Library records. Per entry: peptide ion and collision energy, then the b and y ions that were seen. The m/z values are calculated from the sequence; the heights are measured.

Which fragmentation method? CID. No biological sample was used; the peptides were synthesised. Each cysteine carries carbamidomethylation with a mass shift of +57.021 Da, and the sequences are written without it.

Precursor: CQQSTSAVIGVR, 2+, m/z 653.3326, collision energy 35
274.187,5 y2
289.096,41 b2
307.703,1 y6++
331.209,66 y3
351.219,1 y7++
417.155,36 b3
444.293,72 y4
445.259,15 y9++
504.187,13 b4
509.288,5 y10++
543.361,32 y5
573.317,5 y11++
605.235,12 b5
614.398,27 y6
692.267,5 b6
701.430,61 y7
763.304,8 b7
802.478,50 y8
862.372,22 b8
889.510,97 y9
975.456,34 b9
1017.569,100 y10
1032.478,4 b10
1131.546,18 b11
1145.627,1 y11

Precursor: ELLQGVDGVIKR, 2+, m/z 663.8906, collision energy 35
243.134,9 b2
303.214,6 y2
344.211,1 y6++
356.218,4 b3
393.745,1 y7++
416.298,11 y3
422.256,6 y8++
484.277,5 b4
486.285,9 y9++
515.366,3 y4
541.298,5 b5
542.827,49 y10++
572.388,100 y5
599.369,16 y11++
640.366,7 b6
687.415,36 y6
755.393,19 b7
786.483,12 y7
812.415,1 b8
843.505,67 y8
911.483,3 b9
971.563,13 y9
1024.567,2 b10
1084.647,6 y10
1152.662,2 b11
1197.731,1 y11

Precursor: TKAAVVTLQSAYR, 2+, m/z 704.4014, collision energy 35
230.150,4 b2
301.187,9 b3
336.208,2 b7++
338.182,5 y2
369.201,3 y6++
372.224,18 b4
409.219,4 y3
469.259,2 y8++
471.293,42 b5
496.251,22 y4
500.295,4 b10++
518.793,5 y9++
554.311,5 y10++
570.361,34 b6
589.830,11 y11++
617.346,4 b12++
624.310,25 y5
671.409,90 b7
737.394,24 y6
784.493,24 b8
838.442,78 y7
912.551,16 b9
937.510,100 y8
999.583,4 b10
1036.579,42 y9
1070.620,7 b11
1107.616,31 y10
1178.653,59 y11
1233.684,6 b12

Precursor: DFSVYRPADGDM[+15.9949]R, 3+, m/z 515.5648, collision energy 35
175.119,2 y1
219.094,1 y3++
247.605,1 y4++
263.103,23 b2
305.118,1 y5++
322.154,7 y2
340.637,1 y6++
350.135,7 b3
384.687,4 b6++
389.163,3 y7++
433.214,1 b7++
437.181,1 y3
449.203,7 b4
467.214,9 y8++
468.732,2 b8++
494.203,5 y4
526.246,1 b9++
548.746,100 y9++
554.757,1 b10++
598.280,34 y10++
612.266,3 b5
612.270,3 b11++
680.267,1 y6
685.788,1 b12++
768.367,1 b6
777.320,4 y7
865.420,1 b7
933.421,1 y8
936.457,1 b8
1108.506,1 b10

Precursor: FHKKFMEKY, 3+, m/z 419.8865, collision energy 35
143.071,1 b2++
155.592,1 y2++
182.081,22 y1
207.118,1 b3++
271.166,17 b4++
285.135,61 b2
310.176,7 y2
344.700,21 b5++
359.167,11 y5++
410.220,21 b6++
413.230,9 b3
423.215,1 y6++
439.219,7 y3
474.742,12 b7++
487.262,100 y7++
538.789,77 b8++
541.325,5 b4
555.792,83 y8++
570.259,13 y4
688.393,1 b5
717.328,11 y5
819.433,1 b6
845.423,4 y6
948.476,4 b7
973.518,1 y7

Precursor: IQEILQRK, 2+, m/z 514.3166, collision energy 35
147.113,1 y1
242.150,26 b2
272.682,1 y4++
303.214,8 y2
329.224,1 y5++
371.193,26 b3
393.745,9 y6++
431.272,17 y3
441.264,6 b7++
457.775,37 y7++
484.277,12 b4
544.357,34 y4
597.361,2 b5
657.441,32 y5
725.419,1 b6
786.483,100 y6
881.520,9 b7
914.542,4 y7

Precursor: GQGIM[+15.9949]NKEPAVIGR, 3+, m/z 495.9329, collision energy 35
173.116,1 y3++
175.119,1 y1
186.087,5 b2
232.140,9 y2
243.109,1 b3
258.169,1 y5++
306.695,100 y6++
345.224,24 y3
356.193,3 b4
371.216,1 y7++
373.187,5 b7++
435.264,3 y8++
437.708,79 b8++
444.293,32 y4
486.234,29 b9++
503.228,6 b5
515.330,16 y5
521.753,33 b10++
565.803,10 y10++
571.287,35 b11++
612.383,76 y6
617.271,1 b6
622.345,6 y11++
627.829,11 b12++
650.856,86 y12++
656.340,3 b13++
741.425,1 y7
745.366,4 b7
874.409,40 b8
983.563,2 y9
1042.499,1 b10
1141.567,1 b11

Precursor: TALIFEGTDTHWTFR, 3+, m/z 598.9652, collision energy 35
173.092,2 b2
175.119,1 y1
212.121,1 y3++
286.176,13 b3
305.161,1 y4++
322.187,1 y2
373.690,1 y5++
399.260,11 b4
423.235,1 y3
424.214,3 y6++
481.728,1 y7++
532.251,2 y8++
546.329,3 b5
560.762,9 y9++
593.791,1 b11++
609.314,1 y4
625.283,14 y10++
675.371,2 b6
698.818,63 y11++
732.393,1 b7
737.354,1 b13++
746.373,2 y5
755.360,68 y12++
811.902,100 y13++
833.440,1 b8
847.420,3 y14++
847.421,3 y6
948.467,1 b9
962.448,1 y7
1049.515,1 b10
1063.496,1 y8
1120.517,1 y9
1186.574,1 b11
1249.560,1 y10

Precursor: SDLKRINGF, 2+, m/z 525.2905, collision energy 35
166.086,1 y1
203.066,2 b2
223.108,2 y2
316.150,1 b3
337.151,1 y3
357.219,1 b6++
367.719,3 y6++
414.240,4 b7++
424.261,100 y7++
442.751,5 b8++
444.245,1 b4
450.235,1 y4
481.775,4 y8++
600.346,2 b5
606.336,10 y5
713.430,3 b6
734.431,9 y6
827.473,1 b7
847.515,2 y7
884.495,1 b8
962.542,1 y8

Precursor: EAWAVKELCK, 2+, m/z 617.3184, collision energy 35
201.087,2 b2
307.143,20 y2
339.186,2 y5++
343.187,1 b6++
387.166,17 b3
388.720,5 y6++
407.708,1 b7++
420.228,27 y3
424.239,11 y7++
458.203,26 b4
464.250,1 b8++
517.279,3 y8++
544.266,1 b9++
549.270,46 y4
552.797,48 y9++
557.272,16 b5
677.365,100 y5
685.367,3 b6
776.433,82 y6
814.409,15 b7
847.471,83 y7
927.493,14 b8
1033.550,16 y8
1087.524,14 b9
1104.587,1 y9

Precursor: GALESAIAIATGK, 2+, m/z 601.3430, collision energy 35
204.134,13 y2
242.150,11 b3
305.182,63 y3
337.216,1 y7++
371.193,20 b4
376.219,100 y4
416.250,1 y9++
458.225,14 b5
480.772,2 y10++
489.303,77 y5
529.262,51 b6
537.314,32 y11++
560.340,82 y6
572.832,1 y12++
642.346,52 b7
673.424,88 y7
713.383,70 b8
744.461,38 y8
826.467,93 b9
831.493,80 y9
897.504,87 b10
960.536,36 y10
998.552,33 b11
1055.573,2 b12
1073.620,3 y11

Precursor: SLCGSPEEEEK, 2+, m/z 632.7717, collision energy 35
201.123,2 b2
276.155,2 y2
361.154,6 b3
380.672,1 y6++
405.198,1 y3
418.175,1 b4
424.188,1 y7++
505.208,7 b5
532.714,100 y9++
534.241,3 y4
589.256,1 y10++
602.260,1 b6
663.283,1 y5
731.303,1 b7
760.336,27 y6
847.368,6 y7
860.345,1 b8
904.389,32 y8
989.388,2 b9
1064.420,16 y9
1118.431,2 b10

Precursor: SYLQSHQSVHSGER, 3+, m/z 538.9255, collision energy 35
175.119,2 y1
251.103,20 b2
293.141,8 y5++
304.162,1 y2
342.675,1 y6++
358.672,1 b6++
361.183,3 y3
364.187,7 b3
386.191,3 y7++
422.701,1 b7++
448.215,15 y4
466.217,2 b8++
492.245,4 b4
515.751,3 b9++
518.750,18 y9++
562.266,43 y10++
579.277,2 b5
584.281,8 b10++
585.274,16 y5
626.295,25 y11++
627.797,3 b11++
656.307,1 b12++
682.837,100 y12++
684.342,3 y6
716.336,3 b6
720.829,7 b13++
764.369,2 y13++
771.374,3 y7
844.395,2 b7
899.433,3 y8
931.427,1 b8
1030.495,4 b9
1036.492,1 y9
1123.524,1 y10